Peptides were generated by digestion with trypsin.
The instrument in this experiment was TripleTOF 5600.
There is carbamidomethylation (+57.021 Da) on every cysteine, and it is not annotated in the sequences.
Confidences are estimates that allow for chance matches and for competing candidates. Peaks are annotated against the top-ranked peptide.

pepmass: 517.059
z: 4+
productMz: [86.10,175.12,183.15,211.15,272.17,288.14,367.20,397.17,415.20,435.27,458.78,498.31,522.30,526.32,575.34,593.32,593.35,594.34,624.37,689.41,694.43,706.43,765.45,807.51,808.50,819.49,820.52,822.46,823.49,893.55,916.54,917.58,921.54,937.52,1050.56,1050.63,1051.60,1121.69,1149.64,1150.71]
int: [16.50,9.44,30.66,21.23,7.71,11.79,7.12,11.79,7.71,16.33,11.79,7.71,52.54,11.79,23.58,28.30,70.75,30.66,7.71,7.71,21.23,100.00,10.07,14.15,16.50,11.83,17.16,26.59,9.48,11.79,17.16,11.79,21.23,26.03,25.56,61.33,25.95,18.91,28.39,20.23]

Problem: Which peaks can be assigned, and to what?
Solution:
m/z 175.12: y1
m/z 435.27: y3
m/z 522.30: y4
m/z 706.43: y6
m/z 819.49: y7
m/z 458.78: y8++
m/z 498.31: b4
m/z 694.43: b6
m/z 807.51: b7
m/z 1149.64: b11
m/z 575.34: b11++
m/z 689.41: y6-NH3
m/z 86.10: imm L/I

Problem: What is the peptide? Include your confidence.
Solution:
1) IDLRPVLGEGVPILASFLR: 0.99

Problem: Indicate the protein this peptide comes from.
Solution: Cullin-associated NEDD8-dissociated protein 1 (CAND1, Q86VP6), residues 642 to 660.

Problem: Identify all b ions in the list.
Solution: b4, b6, b7 and b11.